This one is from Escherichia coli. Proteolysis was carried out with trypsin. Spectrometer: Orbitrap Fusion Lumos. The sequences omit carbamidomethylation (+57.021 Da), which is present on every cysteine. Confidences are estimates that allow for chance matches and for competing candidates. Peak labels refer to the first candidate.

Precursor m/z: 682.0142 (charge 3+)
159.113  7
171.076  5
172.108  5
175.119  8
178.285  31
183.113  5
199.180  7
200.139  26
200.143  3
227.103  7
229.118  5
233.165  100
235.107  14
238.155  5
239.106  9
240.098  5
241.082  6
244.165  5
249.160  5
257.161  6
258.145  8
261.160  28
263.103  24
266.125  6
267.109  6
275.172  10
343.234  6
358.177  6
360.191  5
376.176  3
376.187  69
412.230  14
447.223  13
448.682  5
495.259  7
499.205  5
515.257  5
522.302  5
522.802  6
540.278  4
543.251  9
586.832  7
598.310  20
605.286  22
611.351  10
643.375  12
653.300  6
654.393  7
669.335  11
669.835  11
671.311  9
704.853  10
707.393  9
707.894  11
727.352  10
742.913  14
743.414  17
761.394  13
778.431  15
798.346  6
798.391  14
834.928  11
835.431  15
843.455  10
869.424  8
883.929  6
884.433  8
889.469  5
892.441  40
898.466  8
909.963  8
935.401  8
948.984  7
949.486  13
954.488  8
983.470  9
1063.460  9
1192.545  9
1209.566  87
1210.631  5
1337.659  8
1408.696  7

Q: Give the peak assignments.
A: y(2) +QK = 275.172, y(3) +H = 412.230, y(4) +W = 598.310, y(5) +E = 727.352, y(6) +A = 798.391, y(7) +A = 869.424, y(8) +N = 983.470, y(10) +PE = 1209.566, y(10)^2 = 605.286, y(11) +K = 1337.659, y(11)^2 = 669.335, y(12) +A = 1408.696, y(12)^2 = 704.853, y(13)^2 +L = 761.394, y(14)^2 +F = 834.928, y(15)^2 +D = 892.441, y(16)^2 +L = 948.984, b(2) +FL = 261.160, b(3) +D = 376.187, y(2)-H2O = 257.161, y(2)-NH3 = 258.145, y(10)-NH3 = 1192.545, y(15)-NH3^2 = 883.929, b(3)-H2O = 358.177, a(2) = 233.165, int. AK = 200.139, int. PE = 227.103, int. LD = 229.118, int. DF-CO = 235.107, int. DF = 263.103, int. HQ = 266.125, int. DFLA = 447.223, y(11)^2 M+1 = 669.835, y(14)^2 M+1 = 835.431, y(15)-NH3^2 M+1 = 884.433, y(16)^2 M+1 = 949.486

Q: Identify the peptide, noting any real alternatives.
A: FLDFLAKPENAAEWHQK
Posterior probability: 99%

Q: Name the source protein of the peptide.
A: sn-glycerol-3-phosphate-binding periplasmic protein UgpB (ugpB, P0AG81), residues 327 to 343.

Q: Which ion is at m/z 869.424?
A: m/z 869.424 represents y(7), namely the last 7 residues (AAEWHQK), charge 1+.